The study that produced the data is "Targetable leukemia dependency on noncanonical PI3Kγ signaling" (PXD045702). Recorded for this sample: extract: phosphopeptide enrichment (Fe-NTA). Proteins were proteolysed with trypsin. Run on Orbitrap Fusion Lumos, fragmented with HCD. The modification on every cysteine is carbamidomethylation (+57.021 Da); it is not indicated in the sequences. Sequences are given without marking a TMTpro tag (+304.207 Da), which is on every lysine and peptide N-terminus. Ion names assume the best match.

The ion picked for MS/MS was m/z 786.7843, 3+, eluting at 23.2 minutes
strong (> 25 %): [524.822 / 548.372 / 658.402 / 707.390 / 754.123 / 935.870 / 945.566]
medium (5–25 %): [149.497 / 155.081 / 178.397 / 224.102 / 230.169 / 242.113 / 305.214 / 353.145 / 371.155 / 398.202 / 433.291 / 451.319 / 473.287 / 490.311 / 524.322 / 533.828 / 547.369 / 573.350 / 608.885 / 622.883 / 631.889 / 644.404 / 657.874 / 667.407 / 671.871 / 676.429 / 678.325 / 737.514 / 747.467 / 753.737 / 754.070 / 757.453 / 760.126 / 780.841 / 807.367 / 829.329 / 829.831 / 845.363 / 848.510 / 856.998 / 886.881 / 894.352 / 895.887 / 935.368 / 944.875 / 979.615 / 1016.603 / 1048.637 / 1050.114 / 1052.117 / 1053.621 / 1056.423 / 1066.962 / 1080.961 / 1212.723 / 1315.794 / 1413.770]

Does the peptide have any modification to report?
The answer is yes: phosphorylation on S4.

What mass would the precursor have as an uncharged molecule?
Multiplying (m/z − 1.00728) by 3 gives a neutral mass of 2357.331 Da.

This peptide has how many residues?
13 residues long.

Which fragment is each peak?
y1 +K (451.319), y2 +P (548.372), y3 +Q (676.429), y4 +A (747.467), y5 +T (848.510), y6 +P (945.566), y6++ (473.287), y7 +A (1016.603), y9 +PV (1212.723), b1 +K (737.514), b2++ +Q (433.291), b3 +N (979.615), b3++ (490.311), b6++ +S[+79.9663]PV (671.871), b7 +A (1413.770), b7++ (707.390), b4-H3PO4 (1048.637), b4-H3PO4++ (524.822), b5-H3PO4++ (573.350), b6-H3PO4++ (622.883), b7-H3PO4 (1315.794), b7-H3PO4++ (658.402), b9-H3PO4++ (757.453), b11-H3PO4++ (856.998), prec-H3PO4+++ (754.123), internal PTAQ (398.202), tag ion (305.214)

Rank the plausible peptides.
KQNS[+79.9663]PVAPTAQPK, 99%

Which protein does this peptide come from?
Coiled-coil and C2 domain-containing protein 1A (CC2D1A, Q6P1N0), residues 452 to 464.